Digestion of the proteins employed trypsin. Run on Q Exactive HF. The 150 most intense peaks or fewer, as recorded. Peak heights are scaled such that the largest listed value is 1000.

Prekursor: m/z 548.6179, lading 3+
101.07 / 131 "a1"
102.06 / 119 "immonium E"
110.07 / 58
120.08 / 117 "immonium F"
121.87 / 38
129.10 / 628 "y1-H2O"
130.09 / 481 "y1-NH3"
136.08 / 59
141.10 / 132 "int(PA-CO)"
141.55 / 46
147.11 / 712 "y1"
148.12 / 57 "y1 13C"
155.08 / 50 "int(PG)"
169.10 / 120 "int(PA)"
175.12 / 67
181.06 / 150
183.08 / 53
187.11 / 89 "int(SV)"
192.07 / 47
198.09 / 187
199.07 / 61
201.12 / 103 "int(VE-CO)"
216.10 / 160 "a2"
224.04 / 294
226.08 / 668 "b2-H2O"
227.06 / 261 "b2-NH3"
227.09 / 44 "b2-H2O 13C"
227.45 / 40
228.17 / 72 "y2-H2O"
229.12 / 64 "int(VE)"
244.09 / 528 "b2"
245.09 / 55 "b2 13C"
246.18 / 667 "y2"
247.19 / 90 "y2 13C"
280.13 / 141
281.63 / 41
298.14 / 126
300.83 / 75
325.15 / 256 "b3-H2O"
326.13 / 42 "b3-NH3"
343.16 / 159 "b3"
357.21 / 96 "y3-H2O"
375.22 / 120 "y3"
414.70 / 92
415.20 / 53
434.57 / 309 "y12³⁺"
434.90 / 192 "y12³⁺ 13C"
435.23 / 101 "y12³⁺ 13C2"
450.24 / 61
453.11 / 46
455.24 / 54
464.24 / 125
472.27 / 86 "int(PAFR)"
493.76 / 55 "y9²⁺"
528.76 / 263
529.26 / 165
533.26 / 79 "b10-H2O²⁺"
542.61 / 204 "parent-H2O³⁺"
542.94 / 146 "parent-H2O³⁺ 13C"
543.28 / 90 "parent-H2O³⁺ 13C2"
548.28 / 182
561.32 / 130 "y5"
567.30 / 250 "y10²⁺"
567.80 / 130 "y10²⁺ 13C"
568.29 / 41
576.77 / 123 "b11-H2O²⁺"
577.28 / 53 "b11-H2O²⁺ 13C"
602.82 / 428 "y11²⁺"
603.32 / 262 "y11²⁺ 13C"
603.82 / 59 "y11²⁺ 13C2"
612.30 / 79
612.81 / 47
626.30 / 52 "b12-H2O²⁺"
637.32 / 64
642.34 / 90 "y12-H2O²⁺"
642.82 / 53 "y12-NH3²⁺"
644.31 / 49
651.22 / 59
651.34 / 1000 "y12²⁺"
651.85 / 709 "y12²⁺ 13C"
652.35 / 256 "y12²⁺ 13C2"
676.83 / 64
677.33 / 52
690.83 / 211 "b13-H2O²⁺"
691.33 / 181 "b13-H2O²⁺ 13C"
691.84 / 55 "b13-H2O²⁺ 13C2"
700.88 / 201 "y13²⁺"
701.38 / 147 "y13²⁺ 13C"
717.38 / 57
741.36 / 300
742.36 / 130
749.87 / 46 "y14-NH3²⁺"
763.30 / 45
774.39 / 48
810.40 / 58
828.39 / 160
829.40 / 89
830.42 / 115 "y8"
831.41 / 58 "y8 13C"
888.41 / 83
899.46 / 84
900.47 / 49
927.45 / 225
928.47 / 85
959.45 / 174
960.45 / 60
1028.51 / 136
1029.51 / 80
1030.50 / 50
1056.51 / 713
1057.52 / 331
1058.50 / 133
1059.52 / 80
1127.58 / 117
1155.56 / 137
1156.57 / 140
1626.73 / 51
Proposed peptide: QDVPAFRPGDSVEVK
Conf.: high
Alternative assignments: none
PTMs: none; Cleavages seen: 10 of 14; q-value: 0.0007; Observed mass: 1642.832 Da